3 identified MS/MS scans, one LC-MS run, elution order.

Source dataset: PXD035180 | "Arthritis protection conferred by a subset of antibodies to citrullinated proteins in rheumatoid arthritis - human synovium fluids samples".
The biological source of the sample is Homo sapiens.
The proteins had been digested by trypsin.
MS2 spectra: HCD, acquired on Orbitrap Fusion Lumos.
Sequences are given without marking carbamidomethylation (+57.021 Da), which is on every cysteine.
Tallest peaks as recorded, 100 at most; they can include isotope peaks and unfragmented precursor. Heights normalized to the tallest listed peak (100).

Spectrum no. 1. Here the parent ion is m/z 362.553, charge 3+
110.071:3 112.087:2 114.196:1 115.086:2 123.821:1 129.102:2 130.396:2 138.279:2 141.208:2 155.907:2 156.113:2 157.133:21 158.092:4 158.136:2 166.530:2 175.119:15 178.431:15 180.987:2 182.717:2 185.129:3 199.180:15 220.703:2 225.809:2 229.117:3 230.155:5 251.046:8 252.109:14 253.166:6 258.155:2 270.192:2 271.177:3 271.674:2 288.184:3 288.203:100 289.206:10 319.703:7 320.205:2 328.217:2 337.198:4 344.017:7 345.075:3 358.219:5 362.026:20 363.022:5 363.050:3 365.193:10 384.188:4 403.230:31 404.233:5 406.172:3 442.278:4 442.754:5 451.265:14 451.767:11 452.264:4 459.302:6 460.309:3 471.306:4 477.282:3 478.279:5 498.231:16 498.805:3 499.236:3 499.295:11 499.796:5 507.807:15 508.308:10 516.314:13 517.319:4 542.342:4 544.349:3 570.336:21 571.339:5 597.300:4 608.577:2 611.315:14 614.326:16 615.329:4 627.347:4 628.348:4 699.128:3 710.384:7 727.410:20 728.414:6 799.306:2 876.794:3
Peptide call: ALRTQLDLR
Confidence in the match: almost certain
Runners-up: none close
Formula: C46H84N16O14; Monoisotopic mass: 1084.6353 Da; Bond coverage: 7 of 8; Protein: Phospholipid transfer protein (PLTP, P55058); Species: Homo sapiens; Measured neutral mass: 1084.637 Da
Fragment matches:
175.119,y1
288.203,y2
403.230,y3
516.314,y4
451.265,y7++
507.807,y8++
185.129,b2
442.278,b4
570.336,b5
158.092,y1-NH3
270.192,y2-H2O
271.177,y2-NH3
627.347,y5-NH3
727.410,y6-H2O
442.754,y7-NH3++
498.805,y8-H2O++
157.133,a2
542.342,a5
229.117,int. LD
258.155,int. RT
112.087,imm R-NH3
158.136,a2 isotope
289.206,y2 isotope
404.233,y3 isotope
451.767,y7++ isotope
508.308,y8++ isotope
517.319,y4 isotope
571.339,b5 isotope
728.414,y6-H2O isotope

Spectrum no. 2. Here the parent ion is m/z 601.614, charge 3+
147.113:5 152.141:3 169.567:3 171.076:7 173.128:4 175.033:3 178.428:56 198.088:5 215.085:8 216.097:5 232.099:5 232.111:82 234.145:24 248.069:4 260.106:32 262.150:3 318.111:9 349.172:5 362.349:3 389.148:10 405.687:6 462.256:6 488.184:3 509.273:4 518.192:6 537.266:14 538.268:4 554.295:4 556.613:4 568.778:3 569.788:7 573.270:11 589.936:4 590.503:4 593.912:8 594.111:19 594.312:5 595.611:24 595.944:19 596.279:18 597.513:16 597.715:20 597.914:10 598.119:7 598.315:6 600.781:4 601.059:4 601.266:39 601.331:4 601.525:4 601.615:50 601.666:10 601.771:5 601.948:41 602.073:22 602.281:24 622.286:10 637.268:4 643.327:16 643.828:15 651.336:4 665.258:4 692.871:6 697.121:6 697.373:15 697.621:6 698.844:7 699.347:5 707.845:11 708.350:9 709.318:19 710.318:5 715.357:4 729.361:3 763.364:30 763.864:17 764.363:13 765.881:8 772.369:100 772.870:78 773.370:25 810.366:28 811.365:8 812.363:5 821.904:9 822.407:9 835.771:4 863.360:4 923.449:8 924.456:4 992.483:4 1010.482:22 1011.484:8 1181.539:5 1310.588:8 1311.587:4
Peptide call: CVEEFKSLTSCLDSK
Confidence in the match: almost certain
Runners-up: none close
Formula: C75H123N19O28S2; Monoisotopic mass: 1801.8226 Da; Bond coverage: 14 of 14; Protein: Apolipoprotein M (APOM, O95445); Species: Homo sapiens; Measured neutral mass: 1801.820 Da
Fragment matches:
147.113,y1
234.145,y2
349.172,y3
462.256,y4
622.286,y5
709.318,y6
810.366,y7
405.687,y7++
923.449,y8
1010.482,y9
569.788,y10++
643.327,y11++
707.845,y12++
772.369,y13++
821.904,y14++
260.106,b2
389.148,b3
518.192,b4
665.258,b5
1181.539,b10
698.844,y12-H2O++
763.364,y13-H2O++
863.360,b7-NH3
232.111,a2
637.268,a5
595.611,prec-H2O+++
601.615,prec+++
248.069,int. SC
595.944,prec-H2O+++ isotope
596.279,prec-H2O+++ 2nd isotope
601.948,prec+++ isotope
602.281,prec+++ 2nd isotope
643.828,y11++ isotope
699.347,y12-H2O++ isotope
708.350,y12++ isotope
710.318,y6 isotope
763.864,y13-H2O++ isotope
764.363,y13-H2O++ 2nd isotope
772.870,y13++ isotope
773.370,y13++ 2nd isotope
811.365,y7 isotope
812.363,y7 2nd isotope
822.407,y14++ isotope
924.456,y8 isotope
1011.484,y9 isotope

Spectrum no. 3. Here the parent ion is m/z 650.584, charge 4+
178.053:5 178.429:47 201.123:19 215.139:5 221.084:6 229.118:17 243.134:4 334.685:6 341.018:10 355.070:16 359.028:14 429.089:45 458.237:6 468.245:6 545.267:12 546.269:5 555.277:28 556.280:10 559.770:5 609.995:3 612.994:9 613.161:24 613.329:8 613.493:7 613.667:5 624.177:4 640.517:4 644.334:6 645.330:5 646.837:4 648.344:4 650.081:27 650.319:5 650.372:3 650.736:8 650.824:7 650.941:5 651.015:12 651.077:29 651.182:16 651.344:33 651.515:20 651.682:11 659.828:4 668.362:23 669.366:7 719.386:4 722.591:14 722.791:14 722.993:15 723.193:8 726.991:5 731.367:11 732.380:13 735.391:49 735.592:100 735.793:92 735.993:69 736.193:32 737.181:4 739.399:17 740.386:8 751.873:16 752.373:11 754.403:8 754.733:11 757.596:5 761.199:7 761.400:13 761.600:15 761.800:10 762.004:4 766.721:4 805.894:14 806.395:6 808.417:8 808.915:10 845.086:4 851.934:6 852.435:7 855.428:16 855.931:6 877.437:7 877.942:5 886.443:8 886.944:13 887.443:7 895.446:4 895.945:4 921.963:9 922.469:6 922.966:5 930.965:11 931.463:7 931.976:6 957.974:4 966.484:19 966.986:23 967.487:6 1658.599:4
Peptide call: GAYQNNEIKHIYAISSAALSASYK
Confidence in the match: highly likely
Runners-up: none close
Formula: C116H179N31O37; Monoisotopic mass: 2598.3078 Da; Bond coverage: 8 of 23; Protein: Apolipoprotein B-100 (APOB, P04114); Species: Homo sapiens; Measured neutral mass: 2598.307 Da
Fragment matches:
468.245,y4
555.277,y5
668.362,y6
334.685,y6++
739.399,y7
751.873,b13++
808.417,b14++
851.934,b15++
895.446,b16++
930.965,b17++
966.484,b18++
886.443,b16-H2O++
921.963,b17-H2O++
957.974,b18-NH3++
556.280,y5 isotope
669.366,y6 isotope
752.373,b13++ isotope
808.915,b14++ isotope
852.435,b15++ isotope
886.944,b16-H2O++ isotope
887.443,b16-H2O++ 2nd isotope
895.945,b16++ isotope
922.469,b17-H2O++ isotope
922.966,b17-H2O++ 2nd isotope
931.463,b17++ isotope
966.986,b18++ isotope
967.487,b18++ 2nd isotope